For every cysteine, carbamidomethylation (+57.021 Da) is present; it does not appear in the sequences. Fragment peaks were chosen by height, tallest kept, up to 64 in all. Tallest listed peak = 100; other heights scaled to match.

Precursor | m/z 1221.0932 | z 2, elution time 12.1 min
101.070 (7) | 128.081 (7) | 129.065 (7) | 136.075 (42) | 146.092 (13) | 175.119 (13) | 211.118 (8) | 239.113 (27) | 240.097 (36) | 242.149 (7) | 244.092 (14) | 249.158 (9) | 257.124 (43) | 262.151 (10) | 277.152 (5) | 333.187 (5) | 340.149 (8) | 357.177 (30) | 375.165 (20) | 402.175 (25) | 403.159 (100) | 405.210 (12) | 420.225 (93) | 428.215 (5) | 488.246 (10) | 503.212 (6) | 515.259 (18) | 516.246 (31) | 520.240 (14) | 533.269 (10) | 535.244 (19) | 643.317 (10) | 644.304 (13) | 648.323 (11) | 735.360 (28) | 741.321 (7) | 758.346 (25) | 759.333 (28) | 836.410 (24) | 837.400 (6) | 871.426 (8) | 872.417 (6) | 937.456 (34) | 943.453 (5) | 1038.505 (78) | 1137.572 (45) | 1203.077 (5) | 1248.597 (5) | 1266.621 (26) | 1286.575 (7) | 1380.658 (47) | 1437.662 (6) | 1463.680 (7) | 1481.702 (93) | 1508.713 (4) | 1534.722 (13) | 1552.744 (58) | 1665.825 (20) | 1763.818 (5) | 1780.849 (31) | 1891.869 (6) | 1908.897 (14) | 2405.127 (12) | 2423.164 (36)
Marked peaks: 175.119 [y1], 262.151 [y2], 333.187 [y3], 535.244 [y5], 648.323 [y6], 735.360 [y7], 836.410 [y8], 937.456 [y9], 1038.505 [y10], 1137.572 [y11], 1266.621 [y12], 1380.658 [y13], 1481.702 [y14], 1552.744 [y15], 1665.825 [y16], 1780.849 [y17], 1908.897 [y18], 257.124 [b2], 533.269 [b4], 1248.597 [y12-H2O], 1463.680 [y14-H2O], 1534.722 [y15-H2O], 1763.818 [y17-NH3], 1891.869 [y18-NH3], 239.113 [b2-H2O], 240.097 [b2-NH3], 402.175 [b3-H2O], 403.159 [b3-NH3], 515.259 [b4-H2O], 516.246 [b4-NH3], 643.317 [b5-H2O], 644.304 [b5-NH3], 758.346 [b6-H2O], 759.333 [b6-NH3], 871.426 [b7-H2O], 872.417 [b7-NH3], 943.453 [b8-NH3], 101.070 [a1], 242.149 [LQ internal], 244.092 [QD internal], 249.158 [YL-CO internal], 277.152 [YL internal], 357.177 [LQD internal], 405.210 [QYL internal], 428.215 [QDLA internal], 520.240 [YLQD internal], 136.075 [imm(Y)]
Peptide matches: {"QQYLQDLATNEVTTTSLDSASR": "confident, 99%"}
PTMs: none
Molecular formula: C101H165N29O41
Theoretical neutral mass: 2440.1718 Da
Mass error: +0.0 ppm
Precursor neutral mass: 2440.172 Da
Residues whose order the peaks leave open: Y3-L4, D18-S19

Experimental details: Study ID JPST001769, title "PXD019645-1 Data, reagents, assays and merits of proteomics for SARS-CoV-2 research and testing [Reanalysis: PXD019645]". The peptides result from digestion with trypsin. Mass spectrometer: Orbitrap Fusion Lumos.